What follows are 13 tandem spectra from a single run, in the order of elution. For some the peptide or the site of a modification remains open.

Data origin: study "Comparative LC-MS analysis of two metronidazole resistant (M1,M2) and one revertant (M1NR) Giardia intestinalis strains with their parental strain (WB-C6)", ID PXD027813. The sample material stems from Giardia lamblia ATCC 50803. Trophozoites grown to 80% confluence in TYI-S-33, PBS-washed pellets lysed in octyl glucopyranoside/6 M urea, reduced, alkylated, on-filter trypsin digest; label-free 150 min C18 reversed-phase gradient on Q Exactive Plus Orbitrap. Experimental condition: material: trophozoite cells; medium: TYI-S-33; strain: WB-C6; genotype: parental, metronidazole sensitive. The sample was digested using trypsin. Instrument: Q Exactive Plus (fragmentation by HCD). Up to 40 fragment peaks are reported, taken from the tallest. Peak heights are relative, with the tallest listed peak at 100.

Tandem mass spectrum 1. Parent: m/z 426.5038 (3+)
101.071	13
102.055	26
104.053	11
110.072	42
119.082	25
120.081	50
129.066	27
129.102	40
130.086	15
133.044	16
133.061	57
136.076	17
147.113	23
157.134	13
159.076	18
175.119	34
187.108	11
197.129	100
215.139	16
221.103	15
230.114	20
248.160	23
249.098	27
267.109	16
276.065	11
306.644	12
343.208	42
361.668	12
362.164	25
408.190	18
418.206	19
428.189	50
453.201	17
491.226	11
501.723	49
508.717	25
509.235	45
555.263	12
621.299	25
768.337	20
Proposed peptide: DC[Carbamidomethyl]FD[Carbamidomethyl]QHQDR (0.50); DC[Carbamidomethyl]FDQH[Carbamidomethyl]QDR (0.20); something else (0.30)
The doubt is over which residue is modified.
Annotated peaks, assuming the first:
- 428.189: y6++
- 120.081: immonium F
- 501.723: y7++
- 110.072: immonium H
- 175.119: y1+
- 418.206: y3+
- 133.044: immonium C(cam)
- 101.071: immonium Q
- 555.263: y4+
- 276.065: b2+

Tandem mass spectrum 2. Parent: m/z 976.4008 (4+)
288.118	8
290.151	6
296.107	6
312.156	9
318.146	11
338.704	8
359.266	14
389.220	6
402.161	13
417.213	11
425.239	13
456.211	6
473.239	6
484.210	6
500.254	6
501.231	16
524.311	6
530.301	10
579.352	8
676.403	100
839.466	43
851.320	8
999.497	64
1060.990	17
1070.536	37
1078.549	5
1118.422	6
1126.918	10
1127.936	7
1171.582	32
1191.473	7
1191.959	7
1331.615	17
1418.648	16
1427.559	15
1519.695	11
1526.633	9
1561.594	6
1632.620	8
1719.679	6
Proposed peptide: TDANVC[Carbamidomethyl]NLC[Carbamidomethyl]HESC[Carbamidomethyl]ASC[Carbamidomethyl]STNAETSC[Carbamidomethyl]TAC[Carbamidomethyl]YPGYVLK via the M+2 peak (0.98)
Modified residues: carbamidomethylation on C6, carbamidomethylation on C9, carbamidomethylation on C13, carbamidomethylation on C16, carbamidomethylation on C24 and carbamidomethylation on C27; Bonds covered: 16 of 33; From protein: VSP AS8 (GL50803_0040591, A0A644F515); Protein's organism: Giardia intestinalis; Stretches of unproven order: T1-A3, C6-C13, S15-A20, G30-Y31, V32-K34
Annotated peaks:
- 676.403: y6+
- 999.497: y8+
- 839.466: y7+
- 1070.536: y9+
- 1171.582: y10+
- 1331.615: y11+
- 1418.648: y12+
- 501.231: b5+
- 359.266: y3+
- 402.161: b4+
- 417.213: int PGYV
- 1519.695: y13+
- 318.146: int YPG
- 1126.918: b20++
- 530.301: int PGYVL
- 851.320: b15-H2O++
- 338.704: y6++
- 579.352: y5+
- 1632.620: b14+
- 288.118: b3+
- 1118.422: b20-NH3++
- 484.210: b5-NH3+
- 473.239: a5+
- 500.254: y8++
- 1561.594: b13+

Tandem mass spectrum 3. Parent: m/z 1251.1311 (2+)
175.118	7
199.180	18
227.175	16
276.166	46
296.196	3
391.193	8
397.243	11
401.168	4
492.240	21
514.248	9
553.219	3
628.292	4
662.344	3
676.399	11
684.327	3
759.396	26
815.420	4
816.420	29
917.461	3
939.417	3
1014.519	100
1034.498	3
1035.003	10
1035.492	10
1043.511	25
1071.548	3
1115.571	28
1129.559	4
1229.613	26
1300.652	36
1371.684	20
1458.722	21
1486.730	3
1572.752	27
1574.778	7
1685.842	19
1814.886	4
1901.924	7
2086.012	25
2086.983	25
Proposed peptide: LISTPSSELNSAANTPTGPGITDTR via the M+1 peak (0.99)
Modified residues: none; Bonds covered: 20 of 24; From protein: Ankyrin repeat protein 1 (GL50803_0017585, A8B4Q4); Protein's organism: Giardia intestinalis; Stretches of unproven order: S3-T4, P5-S6, G20-I21
Annotated peaks:
- 1014.519: y10+
- 276.166: y2+
- 1300.652: y13+
- 816.420: y8+
- 1115.571: y11+
- 1572.752: y16+
- 1229.613: y12+
- 759.396: y7+
- 2086.012: y21+
- 1043.511: y21++
- 492.240: y4+
- 1458.722: y15+
- 1371.684: y14+
- 1685.842: y17+
- 199.180: a2+
- 227.175: b2+
- 397.243: b4-H2O+
- 1035.003: y21-NH3++
- 514.248: int PSSEL
- 391.193: y3+
- 1901.924: y19+
- 175.118: y1+
- 1814.886: y18+
- 401.168: int PSSE
- 815.420: b8+
- 628.292: int PSSELN
- 1129.559: b11+
- 662.344: y6+
- 1486.730: b15+
- 296.196: b3-H2O+
- 917.461: y9+
- 1034.498: y21-H2O++

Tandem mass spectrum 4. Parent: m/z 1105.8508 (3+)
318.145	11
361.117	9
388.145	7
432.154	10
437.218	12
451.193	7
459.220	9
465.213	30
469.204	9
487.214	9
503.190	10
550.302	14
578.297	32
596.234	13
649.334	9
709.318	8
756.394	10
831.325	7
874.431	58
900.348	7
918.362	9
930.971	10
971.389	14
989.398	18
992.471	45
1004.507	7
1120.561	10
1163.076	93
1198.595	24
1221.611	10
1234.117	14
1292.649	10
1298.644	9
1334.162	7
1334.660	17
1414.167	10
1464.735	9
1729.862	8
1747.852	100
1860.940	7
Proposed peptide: SAGN[Deamidated]GVC[Carbamidomethyl]AEAAPGYFIPGETAATKPSVISC[Carbamidomethyl]SDK via the M+2 peak (0.90)
Modified residues: deamidation on N4, carbamidomethylation on C7 and carbamidomethylation on C30; Bonds covered: 17 of 32; From protein: VSP with INR (GL50803_0014586, A0A644F893); Protein's organism: Giardia intestinalis; Stretches of unproven order: S1-G5, P12-Y14, P17-E19, T20-A21, P25-V27, S29-K33
Annotated peaks:
- 1747.852: y17+
- 1163.076: y22++
- 874.431: y17++
- 992.471: y9+
- 578.297: int PGYFI
- 465.213: int PGYF
- 1198.595: y23++
- 989.398: b11+
- 1334.660: y26++ isotope
- 971.389: b11-H2O+
- 1234.117: y24++
- 596.234: y5+
- 318.145: int PGY
- 930.971: y18++
- 1120.561: y10+
- 432.154: int N[Deamidated]GVC[Carbamidomethyl]
- 1221.611: y11+
- 1292.649: y12+
- 1414.167: y27++
- 1464.735: y14+
- 469.204: b6-H2O+
- 487.214: b6+
- 361.117: int C[Carbamidomethyl]AE
- 459.220: a6+
- 1298.644: y25++
- 918.362: b10+
- 709.318: y6+
- 1334.162: y26++
- 900.348: b10-H2O+
- 1860.940: y18+
- 1004.507: y19++
- 388.145: b5+

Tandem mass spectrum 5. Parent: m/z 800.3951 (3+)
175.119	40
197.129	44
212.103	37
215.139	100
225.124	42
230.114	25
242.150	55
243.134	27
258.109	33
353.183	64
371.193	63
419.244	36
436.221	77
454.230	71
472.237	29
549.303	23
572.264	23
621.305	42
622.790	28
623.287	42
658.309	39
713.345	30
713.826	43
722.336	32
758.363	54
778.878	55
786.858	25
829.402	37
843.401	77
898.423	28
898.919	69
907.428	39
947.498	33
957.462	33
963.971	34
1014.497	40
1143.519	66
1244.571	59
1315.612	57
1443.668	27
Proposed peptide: ELQTLQELQATGEQAHSDLMR via the M+1 peak (0.99)
Modified residues: none; Bonds covered: 16 of 20; From protein: Uncharacterized protein (GL50803_0017249, A8BAF5); Protein's organism: Giardia intestinalis; Stretches of unproven order: E1-L2, G12-E13, S17-D18, L19-M20
Annotated peaks:
- 215.139: a2+
- 843.401: y15++
- 454.230: b4-H2O+
- 898.919: y16-NH3++
- 1143.519: y10+
- 353.183: b3-H2O+
- 371.193: b3+
- 1244.571: y11+
- 1315.612: y12+
- 778.878: y14++
- 242.150: int LQ
- 758.363: y6+
- 713.826: y13-NH3++
- 621.305: y5+
- 623.287: y11++ isotope
- 225.124: b2-H2O+
- 175.119: y1+
- 1014.497: y18++
- 907.428: y16++
- 658.309: y12++
- 829.402: y7+
- 212.103: int QT-H2O
- 419.244: y3+
- 963.971: y17++
- 957.462: y8+
- 258.109: int QE
- 722.336: y13++
- 472.237: b4+
- 622.790: y11++
- 898.423: y16-H2O++
- 243.134: b2+
- 1443.668: y13+
- 230.114: int QT
- 572.264: y10++

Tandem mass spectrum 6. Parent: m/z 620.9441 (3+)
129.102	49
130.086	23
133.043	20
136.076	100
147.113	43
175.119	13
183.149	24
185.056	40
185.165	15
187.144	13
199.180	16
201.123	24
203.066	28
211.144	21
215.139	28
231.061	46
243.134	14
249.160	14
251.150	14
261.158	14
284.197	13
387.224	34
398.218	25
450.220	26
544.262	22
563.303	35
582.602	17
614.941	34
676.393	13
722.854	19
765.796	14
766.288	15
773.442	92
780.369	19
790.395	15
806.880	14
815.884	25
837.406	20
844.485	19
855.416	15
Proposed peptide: DDADIKDFLSEDQLAK plus a calcium ion in place of two protons (+37.947 Da), site not determined (0.40); something else (0.60)
Annotated peaks:
- 129.102: y1-H2O+
- 231.061: b2+
- 147.113: y1+
- 614.941: p-H2O+++
- 203.066: a2+
- 815.884: y14++
- 201.123: y2-NH3+
- 130.086: y1-NH3+
- 544.262: y14+++
- 722.854: y12++
- 780.369: y13++
- 582.602: y15+++
- 765.796: b13++
- 806.880: y14-H2O++

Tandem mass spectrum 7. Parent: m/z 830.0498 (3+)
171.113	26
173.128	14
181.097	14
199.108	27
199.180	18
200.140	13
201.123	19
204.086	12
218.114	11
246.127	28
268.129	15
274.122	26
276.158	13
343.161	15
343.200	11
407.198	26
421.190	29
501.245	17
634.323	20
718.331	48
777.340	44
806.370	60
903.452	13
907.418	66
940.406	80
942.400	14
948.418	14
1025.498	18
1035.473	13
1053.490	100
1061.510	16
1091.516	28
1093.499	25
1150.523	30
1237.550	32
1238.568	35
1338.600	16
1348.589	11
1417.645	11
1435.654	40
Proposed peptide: [Carbamidomethyl]-KAEEFDYIPTSGWTGDNIMEK (0.35); KAEEFD[Carbamidomethyl]YIPTSGWTGDNIMEK (0.15); KAE[Carbamidomethyl]EFDYIPTSGWTGDNIMEK (0.10); KAEE[Carbamidomethyl]FDYIPTSGWTGDNIMEK (0.10); something else (0.30)
The doubt is over which residue is modified.
Annotated peaks, assuming the first:
- 1053.490: b8+
- 940.406: b7+
- 907.418: y8+
- 806.370: y7+
- 718.331: y13++
- 777.340: b6+
- 1435.654: y13+
- 1237.550: y11+
- 199.108: int PT
- 407.198: y3+
- 171.113: int PT-CO
- 1093.499: y9+
- 634.323: y5+
- 1025.498: a8+
- 343.161: int DNI
- 181.097: int PT-H2O
- 276.158: y2+
- 1035.473: b8-H2O+
- 1417.645: y13-H2O+

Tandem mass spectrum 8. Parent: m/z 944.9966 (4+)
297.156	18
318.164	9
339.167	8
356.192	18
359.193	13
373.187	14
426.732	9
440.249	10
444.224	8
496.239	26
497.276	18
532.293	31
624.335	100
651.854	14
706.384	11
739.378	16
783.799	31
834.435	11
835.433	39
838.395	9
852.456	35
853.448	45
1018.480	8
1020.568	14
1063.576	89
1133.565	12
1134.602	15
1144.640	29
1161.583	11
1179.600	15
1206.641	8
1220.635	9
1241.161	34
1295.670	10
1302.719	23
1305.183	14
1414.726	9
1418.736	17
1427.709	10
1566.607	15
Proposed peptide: QVQPATNLPAFGAPVTDLLSHGSATPAAPITQPPAPDK via the M+1 peak (0.90)
Modified residues: none; Bonds covered: 11 of 37; From protein: AP complex subunit beta (GL50803_0021423, A8B9U8); Protein's organism: Giardia intestinalis; Stretches of unproven order: Q1-Q3, P4-N7, P9-F11, G12-A13, P14-T25, P26-A27, P29-I30, T31-Q32, P33-A35, P36-K38
Annotated peaks:
- 624.335: y6+
- 1063.576: y10+
- 853.448: y8+
- 835.433: b8-NH3+
- 852.456: b8+
- 1241.161: y25++
- 532.293: y10++
- 1302.719: y13+
- 297.156: int QPA
- 356.192: b3+
- 739.378: b7+
- 1134.602: y11+
- 1305.183: y27++
- 651.854: y13++
- 373.187: int PAFG
- 359.193: y3+
- 834.435: b8-H2O+
- 1295.670: b13+
- 440.249: int PITQ
- 339.167: b3-NH3+
- 444.224: int PAFGA
- 1206.641: b12-H2O+

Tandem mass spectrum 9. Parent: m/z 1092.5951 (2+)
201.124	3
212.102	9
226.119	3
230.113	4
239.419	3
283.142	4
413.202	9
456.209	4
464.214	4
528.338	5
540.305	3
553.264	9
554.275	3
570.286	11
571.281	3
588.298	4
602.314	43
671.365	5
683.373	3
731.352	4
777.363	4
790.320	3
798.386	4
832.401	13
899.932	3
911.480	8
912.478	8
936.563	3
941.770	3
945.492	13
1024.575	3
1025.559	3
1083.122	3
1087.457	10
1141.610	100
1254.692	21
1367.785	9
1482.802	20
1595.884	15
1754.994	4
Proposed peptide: QTLSSAIDLLPVITEPSAAEK via the M+1 peak (0.99)
Modified residues: none; Bonds covered: 10 of 20; From protein: Uncharacterized protein (GL50803_0010608, A8BP52); Protein's organism: Giardia intestinalis; Stretches of unproven order: Q1-T2, L3-A6, P11-V12, P16-K21
Annotated peaks:
- 1141.610: y11+
- 602.314: y6+
- 1254.692: y12+
- 1482.802: y14+
- 1595.884: y15+
- 832.401: y8+
- 945.492: y9+
- 570.286: b6-H2O+
- 212.102: b2-H2O+
- 1367.785: y13+
- 413.202: b4-NH3+
- 912.478: b9-H2O+ isotope
- 911.480: b9-H2O+
- 230.113: b2+
- 731.352: y7+
- 456.209: int PSAAE
- 588.298: b6+
- 201.124: int LS
- 540.305: int PVITE
- 1024.575: b10-H2O+
- 1025.559: b10-NH3+
- 683.373: b7-H2O+

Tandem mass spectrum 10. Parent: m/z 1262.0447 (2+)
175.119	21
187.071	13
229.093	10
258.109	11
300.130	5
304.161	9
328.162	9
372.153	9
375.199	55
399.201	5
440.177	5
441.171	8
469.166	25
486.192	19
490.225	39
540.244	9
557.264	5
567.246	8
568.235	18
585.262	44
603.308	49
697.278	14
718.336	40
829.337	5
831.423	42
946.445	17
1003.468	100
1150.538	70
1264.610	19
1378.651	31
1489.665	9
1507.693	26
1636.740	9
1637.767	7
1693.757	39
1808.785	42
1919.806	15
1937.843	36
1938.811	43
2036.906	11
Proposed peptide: DAAGGNVEDGEEDLFGDLDLDAER via the M+1 peak (0.99)
Modified residues: none; Bonds covered: 20 of 23; From protein: Uncharacterized protein (GL50803_0021201, A8BS32); Protein's organism: Giardia intestinalis; Stretches of unproven order: D1-A2, D13-L14
Annotated peaks:
- 1003.468: y9+
- 1150.538: y10+
- 375.199: y3+
- 603.308: y5+
- 585.262: b7+
- 831.423: y7+
- 1808.785: y16+
- 718.336: y6+
- 1693.757: y15+
- 490.225: y4+
- 1937.843: y17+
- 1378.651: y12+
- 1507.693: y13+
- 469.166: b6-NH3+
- 175.119: y1+
- 486.192: b6+
- 568.235: b7-NH3+
- 946.445: y8+
- 697.278: b8-NH3+
- 187.071: b2+
- 258.109: b3+
- 2036.906: y18+
- 229.093: int GGN
- 304.161: y2+
- 328.162: int GGNV
- 1489.665: y13-H2O+
- 1636.740: y14+
- 372.153: b5+
- 567.246: b7-H2O+
- 300.130: int AGGN
- 557.264: a7+
- 829.337: b9+

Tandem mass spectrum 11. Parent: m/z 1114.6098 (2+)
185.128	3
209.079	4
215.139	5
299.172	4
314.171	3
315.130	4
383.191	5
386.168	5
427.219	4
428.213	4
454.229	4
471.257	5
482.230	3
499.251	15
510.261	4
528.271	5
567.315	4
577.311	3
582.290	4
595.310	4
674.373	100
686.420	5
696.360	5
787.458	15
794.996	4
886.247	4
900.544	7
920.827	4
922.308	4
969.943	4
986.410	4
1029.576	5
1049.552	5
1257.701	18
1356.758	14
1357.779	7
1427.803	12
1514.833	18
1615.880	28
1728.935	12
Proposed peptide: LAENALTSAVDLELLPSELTK via the M+1 peak (0.99)
Modified residues: none; Bonds covered: 14 of 20; From protein: Uncharacterized protein (GL50803_0013323, A8B676); Protein's organism: Giardia intestinalis; Stretches of unproven order: L1-A2, D11-L12, S17-K21
Annotated peaks:
- 674.373: y6+
- 1615.880: y15+
- 1514.833: y14+
- 1257.701: y11+
- 787.458: y7+
- 499.251: b5+
- 1356.758: y12+
- 1427.803: y13+
- 900.544: y8+
- 1029.576: y9+
- 696.360: b7-NH3+
- 471.257: a5+
- 386.168: int AENA
- 215.139: int LT
- 315.130: int AEN
- 427.219: int LPSE
- 299.172: int NAL
- 428.213: b4+
- 595.310: b6-NH3+
- 185.128: b2+
- 482.230: b5-NH3+
- 577.311: y5+
- 314.171: b3+

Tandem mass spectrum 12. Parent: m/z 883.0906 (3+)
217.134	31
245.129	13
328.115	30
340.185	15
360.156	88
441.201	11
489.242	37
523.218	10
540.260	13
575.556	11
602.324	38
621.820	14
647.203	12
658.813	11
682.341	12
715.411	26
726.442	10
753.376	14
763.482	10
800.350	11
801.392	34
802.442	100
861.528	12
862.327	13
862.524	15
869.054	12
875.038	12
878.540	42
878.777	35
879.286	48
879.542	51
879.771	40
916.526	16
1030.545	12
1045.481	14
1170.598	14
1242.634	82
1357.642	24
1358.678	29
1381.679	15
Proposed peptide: INDPLEAEYPFDPDDISLLNAER via the M+1 peak (0.90)
Modified residues: none; Bonds covered: 10 of 22; Stretches of unproven order: I1-E6, E8-Y9, P10-F11, P13-D14, D15-I16, N20-R23
Annotated peaks:
- 802.442: y7+
- 360.156: int PFD
- 1242.634: y11+
- 602.324: y5+
- 489.242: y4+
- 801.392: y14++
- 328.115: int DPD
- 715.411: y6+
- 1357.642: y12+
- 340.185: int PLE
- 621.820: y11++
- 753.376: b7+
- 1045.481: b9+
- 245.129: y4++
- 682.341: b6+
- 1030.545: y9+
- 441.201: int PDDI
- 523.218: int YPFD

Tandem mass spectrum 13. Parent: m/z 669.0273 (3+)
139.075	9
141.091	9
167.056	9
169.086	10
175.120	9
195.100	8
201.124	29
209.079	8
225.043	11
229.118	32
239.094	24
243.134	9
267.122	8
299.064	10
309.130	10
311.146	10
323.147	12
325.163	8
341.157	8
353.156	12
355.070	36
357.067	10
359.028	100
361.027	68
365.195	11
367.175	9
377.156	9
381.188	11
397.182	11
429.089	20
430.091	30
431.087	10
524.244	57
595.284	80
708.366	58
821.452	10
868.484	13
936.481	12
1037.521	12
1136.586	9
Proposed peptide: DLLEQGLVVTDIIAGYER via the M+1 peak (0.99)
Modified residues: none; Bonds covered: 9 of 17; From protein: CCT-theta (GL50803_0013500, A8BAU7); Protein's organism: Giardia intestinalis; Stretches of unproven order: D1-L2, L3-V8, G15-E17
Annotated peaks:
- 595.284: y5+
- 708.366: y6+
- 524.244: y4+
- 229.118: b2+
- 201.124: a2+
- 868.484: b8+
- 936.481: y8+
- 1037.521: y9+
- 821.452: y7+
- 1136.586: y10+
- 175.120: y1+